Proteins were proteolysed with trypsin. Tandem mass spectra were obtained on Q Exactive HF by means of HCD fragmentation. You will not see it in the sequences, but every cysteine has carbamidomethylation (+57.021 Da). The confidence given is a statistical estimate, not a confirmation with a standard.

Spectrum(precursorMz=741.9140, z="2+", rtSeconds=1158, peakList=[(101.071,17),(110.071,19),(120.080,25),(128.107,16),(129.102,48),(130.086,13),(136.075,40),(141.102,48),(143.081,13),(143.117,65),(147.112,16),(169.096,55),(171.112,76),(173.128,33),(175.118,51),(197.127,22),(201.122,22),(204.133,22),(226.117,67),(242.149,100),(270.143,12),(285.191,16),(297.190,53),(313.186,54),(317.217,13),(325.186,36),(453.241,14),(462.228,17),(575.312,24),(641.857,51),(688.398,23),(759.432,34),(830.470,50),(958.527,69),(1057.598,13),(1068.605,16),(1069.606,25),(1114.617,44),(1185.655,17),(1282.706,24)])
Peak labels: y9 at 958.53; int(PAG) at 226.12; y1 at 175.12; y13²⁺ at 641.86; y8 at 830.47; y11 at 1114.62; int(PAGV) at 325.19; y7 at 759.43; a2 at 173.13; y13 at 1282.71; y5 at 575.31; y6 at 688.40; b2 at 201.12; y4 at 462.23; immonium Q at 101.07; y12 at 1185.66; int(PAGVQ) at 453.24; y10 at 1057.60; int(TPA) at 270.14
Putative IDs: {"VTPAGVQAAILTADR": 0.99}
Elemental formula: C64H111N19O21
Matched intensity: 45%
Cleavages seen: 11 of 14
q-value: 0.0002
Precursor neutral mass: 1481.813 Da
Residues the ladder does not order: V1-T2, T12-D14